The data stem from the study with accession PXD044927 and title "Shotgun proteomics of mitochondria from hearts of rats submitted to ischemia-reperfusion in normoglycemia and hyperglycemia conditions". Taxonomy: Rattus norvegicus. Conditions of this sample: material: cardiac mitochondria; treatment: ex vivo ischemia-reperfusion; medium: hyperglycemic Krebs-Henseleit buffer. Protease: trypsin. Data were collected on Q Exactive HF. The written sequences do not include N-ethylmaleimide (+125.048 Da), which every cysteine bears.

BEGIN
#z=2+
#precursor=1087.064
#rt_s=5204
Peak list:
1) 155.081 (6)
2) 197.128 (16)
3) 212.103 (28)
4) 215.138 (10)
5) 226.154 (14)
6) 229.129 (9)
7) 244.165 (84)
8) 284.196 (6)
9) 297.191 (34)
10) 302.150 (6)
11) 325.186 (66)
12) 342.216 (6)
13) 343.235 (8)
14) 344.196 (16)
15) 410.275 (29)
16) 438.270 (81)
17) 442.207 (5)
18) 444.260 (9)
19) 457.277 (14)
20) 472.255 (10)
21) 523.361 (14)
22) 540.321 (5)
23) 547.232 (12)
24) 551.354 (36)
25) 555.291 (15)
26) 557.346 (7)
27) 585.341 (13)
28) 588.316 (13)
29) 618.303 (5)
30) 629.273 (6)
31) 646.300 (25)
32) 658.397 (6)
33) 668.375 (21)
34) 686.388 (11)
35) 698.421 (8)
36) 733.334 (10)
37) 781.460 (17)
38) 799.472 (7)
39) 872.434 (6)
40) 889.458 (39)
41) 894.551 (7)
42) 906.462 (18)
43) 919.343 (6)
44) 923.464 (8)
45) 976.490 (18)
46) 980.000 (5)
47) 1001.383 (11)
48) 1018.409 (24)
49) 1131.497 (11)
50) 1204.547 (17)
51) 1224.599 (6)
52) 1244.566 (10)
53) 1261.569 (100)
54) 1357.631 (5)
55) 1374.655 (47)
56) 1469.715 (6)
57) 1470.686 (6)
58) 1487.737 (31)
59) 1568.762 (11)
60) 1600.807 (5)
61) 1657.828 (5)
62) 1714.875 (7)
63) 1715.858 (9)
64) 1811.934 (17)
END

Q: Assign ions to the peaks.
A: y2 +PK = 244.17, y3 +V = 343.24, y4 +N = 457.28, y5 +M = 588.32, y8 +PGF = 889.46, y9 +S = 976.49, y10 +C = 1204.55, y11 +G = 1261.57, y12 +I = 1374.66, y13 +L = 1487.74, y14 +L = 1600.81, y15 +G = 1657.83, y16 +G = 1714.88, y17 +P = 1811.93, y17++ = 906.46, y18++ +F = 980.00, b2 +LT = 215.14, b7 = 686.39, b8 +L = 799.47, y2-H2O = 226.15, y8-NH3 = 872.43, y12-NH3 = 1357.63, y13-H2O = 1469.72, b2-H2O = 197.13, b3-H2O = 344.20, b6-H2O = 555.29, b7-H2O = 668.38, b8-H2O = 781.46, b9-H2O = 894.55, int PG = 155.08, int PGG = 212.10, int GLL = 284.20, int FPG = 302.15, int PGGL = 325.19, int PGGLL = 438.27, int PGFMN = 547.23, int PGGLLI = 551.35, int PGFMNV = 646.30

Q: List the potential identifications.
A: LTFPGGLLIGCSPGFMNVPK [99%]

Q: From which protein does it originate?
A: Electron transfer flavoprotein-ubiquinone oxidoreductase, mitochondrial (Etfdh, Q6UPE1), residues 376 to 395.

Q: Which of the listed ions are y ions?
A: y2, y3, y4, y5, y8, y9, y10, y11, y12, y13, y14, y15, y16, y17 and y18.

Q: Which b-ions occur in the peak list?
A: b2, b7 and b8.